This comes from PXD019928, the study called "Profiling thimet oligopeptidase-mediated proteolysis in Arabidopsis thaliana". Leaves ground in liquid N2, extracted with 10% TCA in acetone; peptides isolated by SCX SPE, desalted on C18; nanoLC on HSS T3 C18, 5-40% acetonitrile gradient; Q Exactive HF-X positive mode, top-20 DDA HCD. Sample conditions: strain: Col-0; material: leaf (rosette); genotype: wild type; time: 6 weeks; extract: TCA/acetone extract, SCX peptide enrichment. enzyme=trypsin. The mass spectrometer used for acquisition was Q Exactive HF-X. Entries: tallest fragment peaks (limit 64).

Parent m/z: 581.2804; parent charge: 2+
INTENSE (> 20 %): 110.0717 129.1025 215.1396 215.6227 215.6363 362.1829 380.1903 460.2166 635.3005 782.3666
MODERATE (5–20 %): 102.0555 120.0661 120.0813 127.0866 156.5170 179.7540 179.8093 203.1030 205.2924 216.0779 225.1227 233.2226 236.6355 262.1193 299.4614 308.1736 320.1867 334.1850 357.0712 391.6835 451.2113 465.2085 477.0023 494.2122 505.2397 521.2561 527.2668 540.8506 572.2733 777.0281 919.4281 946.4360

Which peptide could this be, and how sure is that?
ELHFNKDGTT (very strong, 99%)

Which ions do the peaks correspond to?
mz,ion
102.0555,a1
110.0717,immonium H
120.0661,y1
120.0813,immonium F
203.1030,y2-H2O
215.1396,a2
225.1227,b2-H2O
262.1193,internal FN
362.1829,b3-H2O
380.1903,b3
391.6835,y7++
451.2113,y8-H2O++
460.2166,y8++
505.2397,internal FNKD
521.2561,y5
527.2668,b4
572.2733,prec-H2O++
635.3005,y6
782.3666,y7
919.4281,y8

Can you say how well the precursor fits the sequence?
Calc. m/z 581.2804, error 0.0 ppm.

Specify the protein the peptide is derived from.
Chaperonin 60 subunit beta 1, chloroplastic (CPN60B1, P21240), residues 58 to 67; it is shared, with other genes numbering 3.

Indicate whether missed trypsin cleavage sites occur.
Count: 1. Location: after K6.